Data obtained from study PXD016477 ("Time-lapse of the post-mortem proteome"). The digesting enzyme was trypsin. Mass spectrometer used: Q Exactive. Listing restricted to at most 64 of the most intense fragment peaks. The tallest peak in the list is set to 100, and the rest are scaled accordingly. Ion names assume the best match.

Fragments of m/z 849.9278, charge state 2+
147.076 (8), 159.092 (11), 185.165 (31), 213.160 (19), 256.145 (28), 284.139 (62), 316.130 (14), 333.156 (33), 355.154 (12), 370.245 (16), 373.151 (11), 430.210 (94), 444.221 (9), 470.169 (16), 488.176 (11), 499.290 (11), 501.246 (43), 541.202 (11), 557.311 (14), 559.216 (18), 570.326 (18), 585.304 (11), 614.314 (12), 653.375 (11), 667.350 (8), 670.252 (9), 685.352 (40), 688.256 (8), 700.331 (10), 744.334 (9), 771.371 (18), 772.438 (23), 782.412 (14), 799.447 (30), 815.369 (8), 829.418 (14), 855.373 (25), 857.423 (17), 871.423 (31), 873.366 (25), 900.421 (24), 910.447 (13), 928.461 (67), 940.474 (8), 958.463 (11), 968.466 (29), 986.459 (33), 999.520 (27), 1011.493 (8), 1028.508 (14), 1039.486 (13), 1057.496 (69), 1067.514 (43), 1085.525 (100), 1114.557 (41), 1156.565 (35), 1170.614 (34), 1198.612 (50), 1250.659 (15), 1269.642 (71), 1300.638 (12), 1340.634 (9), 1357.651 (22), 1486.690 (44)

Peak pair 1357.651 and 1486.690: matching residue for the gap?
Observed difference: 129.039. Matching residue: glutamate (E). Residue mass: 129.043.

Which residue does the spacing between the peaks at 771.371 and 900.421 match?
gap=129.050; residue=glutamate (E); residue mass=129.043

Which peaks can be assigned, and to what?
{"y1": 147.08, "immonium W": 159.09, "a2": 185.17, "b2": 213.16, "internal-PW-CO": 256.15, "internal-PW": 284.14, "y2-NH3": 316.13, "y2": 333.16, "internal-KGIA": 370.25, "internal-EGW": 373.15, "y3": 430.21, "internal-EGWD": 488.18, "y4": 501.25, "a5": 557.31, "b5": 585.30, "b6": 700.33, "b7": 771.37, "y7-NH3": 782.41, "y7": 799.45, "b8": 900.42, "y9": 999.52, "b9": 1028.51, "b10-H2O": 1067.51, "b10": 1085.53, "y10": 1114.56, "a11": 1170.61, "b11": 1198.61, "b12": 1269.64, "y11": 1300.64, "y12-NH3": 1340.63, "y12": 1357.65, "y13": 1486.69}

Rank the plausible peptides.
* IVEGWDAEKGIAPWQ [99%]

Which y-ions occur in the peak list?
y1, y2, y3, y4, y7, y9, y10, y11, y12 and y13.

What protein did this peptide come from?
Prothrombin (F2, P19221), residues 361 to 375.

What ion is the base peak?
The peak at m/z 1085.525 is b10: the first 10 residues (IVEGWDAEKG), charge 1+.

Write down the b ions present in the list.
b2, b5, b6, b7, b8, b9, b10, b11 and b12.